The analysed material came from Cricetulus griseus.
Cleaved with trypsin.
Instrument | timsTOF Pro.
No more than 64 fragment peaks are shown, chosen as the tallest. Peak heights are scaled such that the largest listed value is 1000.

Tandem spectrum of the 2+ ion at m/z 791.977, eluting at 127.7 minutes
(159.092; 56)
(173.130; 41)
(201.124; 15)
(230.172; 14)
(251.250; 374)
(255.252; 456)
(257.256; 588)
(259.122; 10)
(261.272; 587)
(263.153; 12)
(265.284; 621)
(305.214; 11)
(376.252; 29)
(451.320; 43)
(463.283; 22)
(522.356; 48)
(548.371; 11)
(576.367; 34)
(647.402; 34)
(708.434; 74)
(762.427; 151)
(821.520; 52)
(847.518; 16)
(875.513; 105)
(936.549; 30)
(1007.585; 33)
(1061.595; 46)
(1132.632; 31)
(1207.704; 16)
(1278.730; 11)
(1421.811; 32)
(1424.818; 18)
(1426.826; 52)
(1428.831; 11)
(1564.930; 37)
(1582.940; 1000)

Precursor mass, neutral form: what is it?
1581.939 Da. Working: subtract the proton mass 1.00728 from the m/z, then multiply by 2.

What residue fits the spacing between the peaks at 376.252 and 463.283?
Difference 87.031, in line with serine (S) (residue mass 87.032).

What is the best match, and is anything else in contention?
* [TMTpro]-ASLADIWAK[TMTpro] (99%)

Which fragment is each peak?
159.092 -> imm. W, 305.214 -> intact tag, 376.252 -> b1, 451.320 -> y1, 463.283 -> b2, 522.356 -> y2, 548.371 -> a3, 576.367 -> b3, 647.402 -> b4, 708.434 -> y3, 762.427 -> b5, 821.520 -> y4, 847.518 -> a6, 875.513 -> b6, 936.549 -> y5, 1007.585 -> y6, 1061.595 -> b7, 1132.632 -> b8, 1207.704 -> y8, 1582.940 -> prec